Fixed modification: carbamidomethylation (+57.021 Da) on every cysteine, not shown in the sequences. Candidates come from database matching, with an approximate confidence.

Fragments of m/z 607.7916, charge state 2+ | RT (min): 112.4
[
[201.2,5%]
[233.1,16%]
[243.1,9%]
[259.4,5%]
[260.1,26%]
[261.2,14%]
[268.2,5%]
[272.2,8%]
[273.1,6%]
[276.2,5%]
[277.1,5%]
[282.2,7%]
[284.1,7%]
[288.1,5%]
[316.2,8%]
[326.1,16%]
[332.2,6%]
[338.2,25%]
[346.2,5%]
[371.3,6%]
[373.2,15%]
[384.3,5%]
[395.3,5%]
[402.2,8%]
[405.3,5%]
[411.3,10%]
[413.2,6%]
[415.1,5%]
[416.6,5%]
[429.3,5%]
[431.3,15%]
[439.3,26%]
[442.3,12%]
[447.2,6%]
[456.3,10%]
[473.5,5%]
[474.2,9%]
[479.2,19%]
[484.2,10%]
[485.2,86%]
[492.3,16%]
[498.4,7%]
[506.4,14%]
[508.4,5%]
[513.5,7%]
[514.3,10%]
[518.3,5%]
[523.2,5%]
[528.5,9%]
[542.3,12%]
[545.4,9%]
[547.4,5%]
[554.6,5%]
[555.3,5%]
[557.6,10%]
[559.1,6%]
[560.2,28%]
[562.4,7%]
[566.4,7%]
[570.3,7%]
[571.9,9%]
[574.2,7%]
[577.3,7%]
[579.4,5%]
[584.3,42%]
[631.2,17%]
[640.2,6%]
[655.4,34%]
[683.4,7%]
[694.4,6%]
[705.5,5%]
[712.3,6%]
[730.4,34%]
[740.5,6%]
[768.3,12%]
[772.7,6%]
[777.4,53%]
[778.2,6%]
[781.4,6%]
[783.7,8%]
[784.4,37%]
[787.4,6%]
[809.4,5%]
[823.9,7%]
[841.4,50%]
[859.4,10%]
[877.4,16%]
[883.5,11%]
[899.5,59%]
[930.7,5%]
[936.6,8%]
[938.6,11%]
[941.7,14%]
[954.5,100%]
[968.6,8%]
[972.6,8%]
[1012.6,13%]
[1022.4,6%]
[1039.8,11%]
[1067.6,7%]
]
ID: SDIDEAVFYR (prob. 99%)
Mods: none; Formula: C54H79N13O19; Monoisotopic mass: 1213.5615 Da; Precursor mass error: +5.9 ppm; Share of listed intensity explained: 36%; Cleavages seen: 7 of 9; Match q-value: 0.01; Measured neutral mass: 1213.569 Da; Specificity: one end was not made by the enzyme; Stretches of unproven order: S1-D2, Y9-R10
Matched peaks:
288.1	a(3)
316.2	b(3)
338.2	y(2)
413.2	b(4)-H2O
431.3	b(4)
485.2	y(3)
542.3	b(5)-H2O
560.2	b(5)
566.4	y(4)-H2O
584.3	y(4)
631.2	b(6)
655.4	y(5)
712.3	b(7)-H2O
730.4	b(7)
784.4	y(6)
859.4	b(8)-H2O
877.4	b(8)
899.5	y(7)
1012.6	y(8)
1022.4	b(9)-H2O

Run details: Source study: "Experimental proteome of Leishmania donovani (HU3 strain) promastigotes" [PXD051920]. Species: Leishmania donovani. Sample conditions: strain: HU3; material: promastigote cells; time: mid-logarithmic growth phase; medium: RPMI with 10% fetal bovine serum and hemin. The protease here was trypsin. The instrument in this experiment was LTQ Orbitrap Velos. Expect fragment mass errors of up to 0.5 m/z.